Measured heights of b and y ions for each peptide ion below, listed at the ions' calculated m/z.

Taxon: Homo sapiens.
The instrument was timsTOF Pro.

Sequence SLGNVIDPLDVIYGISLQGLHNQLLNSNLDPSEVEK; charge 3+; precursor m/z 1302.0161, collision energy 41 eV
372.188 309 b4
471.256 999 b5
584.340 371 b6
688.351 397 y6
699.367 427 b7
803.378 340 y7
916.462 515 y8
1236.683 263 b12
1498.272 664 y27++

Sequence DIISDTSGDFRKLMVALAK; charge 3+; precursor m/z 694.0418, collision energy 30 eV
229.118 838 b2
342.202 637 b3
588.868 701 y10++
645.309 185 b6
646.381 790 y11++
674.892 693 y12++
718.408 628 y13++
768.932 999 y14++
826.445 491 y15++
869.961 999 y16++
926.503 975 y17++
931.988 846 b17++

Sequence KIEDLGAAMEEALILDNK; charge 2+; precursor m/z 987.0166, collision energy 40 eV
261.156 962 y2
371.229 321 b3
376.183 302 y3
486.256 669 b4
489.267 495 y4
599.340 861 b5
602.351 825 y5
656.361 999 b6
715.435 578 y6
727.398 348 b7
915.515 898 y8
929.476 431 b9
1058.519 889 b10
1175.598 477 y10
1258.598 238 b12
1371.682 394 b13
1484.766 733 b14
1487.777 760 y14

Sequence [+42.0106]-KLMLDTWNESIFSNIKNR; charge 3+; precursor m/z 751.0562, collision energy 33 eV
284.197 450 b2
439.746 865 y7++
587.284 605 b9++
630.800 999 b10++
878.484 500 y7
991.568 373 y8
1078.600 711 y9
1173.561 633 b9

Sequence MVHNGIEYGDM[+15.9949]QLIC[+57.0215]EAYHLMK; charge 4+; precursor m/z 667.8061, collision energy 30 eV
368.175 293 b3
391.187 353 b7++
391.237 189 y3
472.718 229 b8++
526.239 313 y8++
528.296 716 y4
539.240 442 b5
582.781 885 y9++
632.260 437 b11++
639.323 621 y10++
652.324 283 b6
703.352 318 y11++
752.832 457 b13++
762.397 308 y6
776.870 323 y12++
781.366 999 b7
834.383 661 y13++
862.894 597 y14++
891.439 348 y7
944.426 408 y15++
944.429 283 b8
1001.451 268 b9
1051.470 174 y8
1116.478 626 b10
1164.554 184 y9

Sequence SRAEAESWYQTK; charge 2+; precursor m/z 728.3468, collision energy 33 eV
376.219 747 y3
515.257 999 b5
644.300 404 b6
917.411 701 b8
1208.533 420 b10

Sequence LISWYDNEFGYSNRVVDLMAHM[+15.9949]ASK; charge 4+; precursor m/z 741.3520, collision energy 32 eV
227.175 597 b2
314.207 690 b3
452.217 496 y4
500.287 568 b4
589.276 769 y5
660.313 575 y6
744.377 668 y13++
791.354 410 y7
869.424 431 y15++
897.935 381 y16++
904.438 525 y8
971.469 733 y17++
972.468 999 b16++
1021.463 338 b8
1029.981 949 b17++
1093.012 604 y19++
1232.057 999 y21++
1388.616 65 b11

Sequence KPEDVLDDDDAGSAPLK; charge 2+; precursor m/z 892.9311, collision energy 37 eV
355.198 500 b3
357.250 999 y3
428.287 554 y4
569.293 438 b5
572.340 835 y6
643.377 342 y7
682.377 390 b6
873.431 144 y9
988.458 452 y10
1103.485 746 y11